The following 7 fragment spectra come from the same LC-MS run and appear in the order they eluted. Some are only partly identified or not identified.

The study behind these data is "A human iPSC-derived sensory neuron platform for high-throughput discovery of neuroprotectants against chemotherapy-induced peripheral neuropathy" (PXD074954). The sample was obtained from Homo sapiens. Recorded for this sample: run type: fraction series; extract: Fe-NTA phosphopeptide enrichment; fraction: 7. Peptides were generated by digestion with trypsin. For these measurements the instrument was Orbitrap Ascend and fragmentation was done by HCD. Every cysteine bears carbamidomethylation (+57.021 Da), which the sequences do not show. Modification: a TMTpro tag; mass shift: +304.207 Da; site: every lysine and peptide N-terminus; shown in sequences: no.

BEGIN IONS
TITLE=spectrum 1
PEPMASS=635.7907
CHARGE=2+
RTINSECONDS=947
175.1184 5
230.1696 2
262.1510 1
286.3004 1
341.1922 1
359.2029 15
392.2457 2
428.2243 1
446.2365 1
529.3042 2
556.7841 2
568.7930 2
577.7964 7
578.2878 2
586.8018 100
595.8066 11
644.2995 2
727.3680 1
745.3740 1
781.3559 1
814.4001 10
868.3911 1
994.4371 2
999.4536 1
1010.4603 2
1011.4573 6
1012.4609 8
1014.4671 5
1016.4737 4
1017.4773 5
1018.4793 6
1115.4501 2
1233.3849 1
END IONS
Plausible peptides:
#1 SHSES[+79.9663]PSR [95%]
Modifications: phosphorylation on S5
Calculated mass: 1269.5675 Da
Taxon: Homo sapiens
Fragment ions:
- 175.1184: y1
- 262.1510: y2
- 341.1922: y3-H2O
- 359.2029: y3
- 392.2457: b1
- 428.2243: y4-H3PO4
- 529.3042: b2
- 586.8018: p-H3PO4++
- 644.2995: y6-H3PO4
- 727.3680: b4-H2O
- 745.3740: b4
- 781.3559: y7-H3PO4
- 814.4001: b5-H3PO4

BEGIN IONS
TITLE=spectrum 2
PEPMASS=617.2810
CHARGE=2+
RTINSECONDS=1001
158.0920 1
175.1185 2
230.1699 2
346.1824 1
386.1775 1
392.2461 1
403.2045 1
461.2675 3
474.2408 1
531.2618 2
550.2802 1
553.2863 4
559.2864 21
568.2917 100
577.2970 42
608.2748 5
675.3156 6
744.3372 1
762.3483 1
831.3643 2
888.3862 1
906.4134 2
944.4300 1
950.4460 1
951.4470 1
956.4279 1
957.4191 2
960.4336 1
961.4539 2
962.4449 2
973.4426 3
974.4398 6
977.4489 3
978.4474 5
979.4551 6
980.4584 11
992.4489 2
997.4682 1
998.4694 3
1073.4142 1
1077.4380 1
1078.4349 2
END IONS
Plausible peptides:
#1 SS[+79.9663]GSGAGGGGR [65%]
#2 S[+79.9663]SGSGAGGGGR [30%]
The fragments leave the site open.
Taxon: Homo sapiens
Fragment ions for the leading candidate:
- 158.0920: y1-NH3
- 175.1185: y1
- 346.1824: y4
- 386.1775: y5-NH3
- 392.2461: b1
- 403.2045: y5
- 461.2675: b2-H3PO4
- 474.2408: y6
- 531.2618: y7
- 568.2917: p-H3PO4++
- 608.2748: p-H2O++
- 675.3156: y9
- 744.3372: y10-H3PO4

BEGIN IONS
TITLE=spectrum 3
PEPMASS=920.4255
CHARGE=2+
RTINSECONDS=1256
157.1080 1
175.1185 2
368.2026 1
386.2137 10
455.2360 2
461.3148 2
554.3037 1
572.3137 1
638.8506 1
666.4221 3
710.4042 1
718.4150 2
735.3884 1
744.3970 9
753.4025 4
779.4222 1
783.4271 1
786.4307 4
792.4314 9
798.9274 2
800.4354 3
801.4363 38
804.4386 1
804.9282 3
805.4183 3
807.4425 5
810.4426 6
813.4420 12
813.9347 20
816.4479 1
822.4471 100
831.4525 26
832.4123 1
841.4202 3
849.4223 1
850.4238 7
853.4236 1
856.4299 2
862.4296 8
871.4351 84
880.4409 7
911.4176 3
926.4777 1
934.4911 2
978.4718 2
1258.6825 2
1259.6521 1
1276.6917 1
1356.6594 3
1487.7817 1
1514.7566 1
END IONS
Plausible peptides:
#1 RTSS[+79.9663]SERVS[+79.9663]PGGR [35%]
#2 RTS[+79.9663]SSERVS[+79.9663]PGGR [30%]
#3 RT[+79.9663]SSSERVS[+79.9663]PGGR [30%]
The fragments leave the site open.
Taxon: Homo sapiens
Fragment ions for the leading candidate:
- 157.1080: y1-H2O
- 175.1185: y1
- 368.2026: y4-H2O
- 386.2137: y4
- 455.2360: y5-H3PO4
- 461.3148: b1
- 554.3037: y6-H3PO4
- 710.4042: y7-H3PO4
- 718.4150: b4-H3PO4
- 871.4351: p-H3PO4++
- 911.4176: p-H2O++
- 926.4777: y9-H3PO4
- 934.4911: b6-H3PO4
- 1356.6594: b9-H3PO4

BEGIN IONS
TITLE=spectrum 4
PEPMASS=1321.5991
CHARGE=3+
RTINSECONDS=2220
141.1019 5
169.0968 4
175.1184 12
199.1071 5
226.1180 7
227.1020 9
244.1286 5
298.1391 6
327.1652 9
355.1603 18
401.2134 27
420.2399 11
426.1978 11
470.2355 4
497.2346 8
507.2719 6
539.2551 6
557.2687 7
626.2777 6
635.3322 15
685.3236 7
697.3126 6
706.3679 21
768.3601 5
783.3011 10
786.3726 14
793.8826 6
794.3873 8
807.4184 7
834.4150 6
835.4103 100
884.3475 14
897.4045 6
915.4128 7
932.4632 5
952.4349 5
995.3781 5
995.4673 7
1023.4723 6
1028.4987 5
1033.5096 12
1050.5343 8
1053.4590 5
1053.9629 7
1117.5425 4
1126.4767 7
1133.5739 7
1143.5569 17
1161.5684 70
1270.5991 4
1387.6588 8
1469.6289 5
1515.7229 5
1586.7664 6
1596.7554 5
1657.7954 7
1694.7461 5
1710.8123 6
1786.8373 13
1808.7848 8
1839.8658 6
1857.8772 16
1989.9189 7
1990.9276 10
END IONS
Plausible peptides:
#1 DSQAEPTQPEQAAEAPAEGGPQTNQLETGASS[+79.9663]PER [98%]
Modifications: phosphorylation on S32
Calculated mass: 3961.7775 Da
Taxon: Homo sapiens
Fragment ions:
- 141.1019: int. AP-CO
- 169.0968: int. AP
- 175.1184: y1
- 199.1071: int. PT
- 226.1180: int. QP
- 227.1020: int. EP
- 298.1391: int. AEP
- 327.1652: int. PTQ
- 355.1603: int. QPE
- 401.2134: y3
- 420.2399: b1
- 426.1978: int. QAEP
- 470.2355: y4-H3PO4
- 497.2346: int. PEQAA
- 507.2719: b2
- 557.2687: y5-H3PO4
- 626.2777: int. PEQAAE
- 635.3322: b3
- 685.3236: y7-H3PO4
- 706.3679: b4
- 783.3011: y7
- 786.3726: y8-H3PO4
- 807.4184: a5
- 835.4103: b5
- 884.3475: y8
- 915.4128: y9-H3PO4
- 932.4632: b6
- 995.3781: y9-H2O
- 1028.4987: y10-H3PO4
- 1033.5096: b7
- 1053.4590: y20++
- 1053.9629: y20++ M+1
- 1126.4767: y10
- 1133.5739: a8
- 1143.5569: b8-H2O
- 1161.5684: b8
- 1270.5991: y12-H3PO4
- 1387.6588: b10
- 1469.6289: y13
- 1515.7229: b11
- 1586.7664: b12
- 1596.7554: y15-H3PO4
- 1657.7954: b13
- 1694.7461: y15
- 1710.8123: y17-H3PO4
- 1786.8373: b14
- 1808.7848: y17
- 1839.8658: b15-H2O
- 1857.8772: b15

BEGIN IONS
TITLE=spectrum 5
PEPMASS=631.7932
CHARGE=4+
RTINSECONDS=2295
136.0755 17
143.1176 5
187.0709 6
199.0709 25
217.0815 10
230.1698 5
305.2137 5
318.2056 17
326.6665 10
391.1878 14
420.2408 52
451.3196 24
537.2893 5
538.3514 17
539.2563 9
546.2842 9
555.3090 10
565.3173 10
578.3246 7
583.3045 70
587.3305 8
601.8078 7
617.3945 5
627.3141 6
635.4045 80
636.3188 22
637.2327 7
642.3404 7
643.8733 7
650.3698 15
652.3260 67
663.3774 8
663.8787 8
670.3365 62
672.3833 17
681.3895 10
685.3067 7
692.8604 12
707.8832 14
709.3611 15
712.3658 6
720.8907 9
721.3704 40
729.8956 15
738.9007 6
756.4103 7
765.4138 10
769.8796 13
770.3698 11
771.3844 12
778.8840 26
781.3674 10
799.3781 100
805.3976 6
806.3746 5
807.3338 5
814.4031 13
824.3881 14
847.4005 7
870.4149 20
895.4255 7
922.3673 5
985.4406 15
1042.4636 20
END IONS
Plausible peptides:
#1 DYSEADGLS[+79.9663]ERTT[+79.9663]PSK [75%]
#2 DYSEADGLS[+79.9663]ERT[+79.9663]TPSK [15%]
#3 DYSEADGLSERT[+79.9663]T[+79.9663]PSK [5%]
The fragments leave the site open.
Taxon: Homo sapiens
Fragment ions for the leading candidate:
- 136.0755: imm. Y
- 187.0709: int. AD
- 199.0709: int. SE-H2O
- 217.0815: int. SE
- 305.2137: intact tag
- 318.2056: y3++
- 420.2408: b1
- 451.3196: y1
- 537.2893: y6++
- 538.3514: y2
- 555.3090: a2
- 583.3045: b2
- 601.8078: y7++
- 617.3945: y3-H2O
- 635.4045: y3
- 636.3188: y8-H3PO4++
- 642.3404: a3
- 652.3260: b3-H2O
- 670.3365: b3
- 685.3067: y8++
- 692.8604: y9-H3PO4++
- 721.3704: y10-H3PO4++
- 771.3844: a4
- 778.8840: y11-H3PO4++
- 781.3674: b4-H2O
- 799.3781: b4
- 814.4031: y12-H3PO4++
- 870.4149: b5
- 985.4406: b6
- 1042.4636: b7

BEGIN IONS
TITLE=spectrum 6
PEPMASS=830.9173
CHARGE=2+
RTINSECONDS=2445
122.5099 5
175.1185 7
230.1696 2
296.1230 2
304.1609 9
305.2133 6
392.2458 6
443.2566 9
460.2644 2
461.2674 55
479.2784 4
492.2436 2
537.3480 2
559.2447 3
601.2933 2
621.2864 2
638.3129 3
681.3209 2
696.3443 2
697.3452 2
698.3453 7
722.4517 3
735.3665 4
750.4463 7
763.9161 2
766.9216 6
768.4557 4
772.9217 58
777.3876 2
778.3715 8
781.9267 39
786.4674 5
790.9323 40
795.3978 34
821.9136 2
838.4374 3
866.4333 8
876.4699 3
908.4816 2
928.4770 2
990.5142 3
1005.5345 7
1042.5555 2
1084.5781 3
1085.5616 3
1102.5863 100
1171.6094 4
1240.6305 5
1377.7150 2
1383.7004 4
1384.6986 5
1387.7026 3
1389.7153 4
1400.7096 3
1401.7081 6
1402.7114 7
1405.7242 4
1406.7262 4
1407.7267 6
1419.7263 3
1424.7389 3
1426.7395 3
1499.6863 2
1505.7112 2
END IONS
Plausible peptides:
#1 SS[+79.9663]PPLPPPAEER [99%]
Modifications: phosphorylation on S2
Calculated mass: 1659.8194 Da
Taxon: Homo sapiens
Fragment ions:
- 175.1185: y1
- 304.1609: y2
- 305.2133: intact tag
- 392.2458: b1
- 461.2674: b2-H3PO4
- 492.2436: int. PPPAE
- 559.2447: b2
- 601.2933: y5
- 621.2864: int. PPPAEE
- 681.3209: y6-NH3
- 698.3453: y6
- 768.4557: b5-H3PO4
- 777.3876: y7-H2O
- 778.3715: y7-NH3
- 781.9267: p-H3PO4++
- 795.3978: y7
- 821.9136: p-H2O++
- 838.4374: a5
- 866.4333: b5
- 908.4816: y8
- 1005.5345: y9
- 1084.5781: y10-H2O
- 1085.5616: y10-NH3
- 1102.5863: y10
- 1171.6094: y11-H3PO4

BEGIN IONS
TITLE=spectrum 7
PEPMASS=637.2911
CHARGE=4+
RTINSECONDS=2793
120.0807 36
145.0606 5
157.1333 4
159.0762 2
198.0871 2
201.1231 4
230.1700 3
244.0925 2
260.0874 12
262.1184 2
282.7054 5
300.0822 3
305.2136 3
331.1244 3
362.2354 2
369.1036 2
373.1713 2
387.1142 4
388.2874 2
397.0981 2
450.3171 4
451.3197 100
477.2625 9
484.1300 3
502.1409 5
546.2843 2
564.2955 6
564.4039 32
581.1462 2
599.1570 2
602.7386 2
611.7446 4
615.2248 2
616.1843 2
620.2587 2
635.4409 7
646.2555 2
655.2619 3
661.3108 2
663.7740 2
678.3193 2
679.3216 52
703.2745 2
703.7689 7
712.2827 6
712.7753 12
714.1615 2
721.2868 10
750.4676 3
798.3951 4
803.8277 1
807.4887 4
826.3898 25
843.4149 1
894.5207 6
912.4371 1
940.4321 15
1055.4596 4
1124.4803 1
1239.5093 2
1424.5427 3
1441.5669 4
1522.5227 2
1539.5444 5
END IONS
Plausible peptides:
#1 GDSDFNDS[+79.9663]DSDISGDALK [95%]
#2 GDSDFNDSDS[+79.9663]DISGDALK [5%]
The fragments leave the site open.
Modifications: phosphorylation on S8
Calculated mass: 2545.1354 Da
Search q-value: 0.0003
Taxon: Homo sapiens
Fragment ions for the leading candidate:
- 120.0807: imm. F
- 145.0606: int. SG
- 201.1231: int. IS
- 244.0925: int. GDA
- 260.0874: int. SGD
- 262.1184: int. FN
- 282.7054: y2++
- 305.2136: intact tag
- 331.1244: int. SGDA
- 362.2354: b1
- 373.1713: int. DISG
- 451.3197: y1
- 477.2625: b2
- 546.2843: b3-H2O
- 564.2955: b3
- 564.4039: y2
- 635.4409: y3
- 661.3108: b4-H2O
- 679.3216: b4
- 750.4676: y4
- 798.3951: a5
- 807.4887: y5
- 826.3898: b5
- 894.5207: y6
- 912.4371: a6
- 940.4321: b6
- 1055.4596: b7
- 1124.4803: b8-H3PO4
- 1239.5093: b9-H3PO4
- 1441.5669: b11-H3PO4
- 1522.5227: b11-NH3
- 1539.5444: b11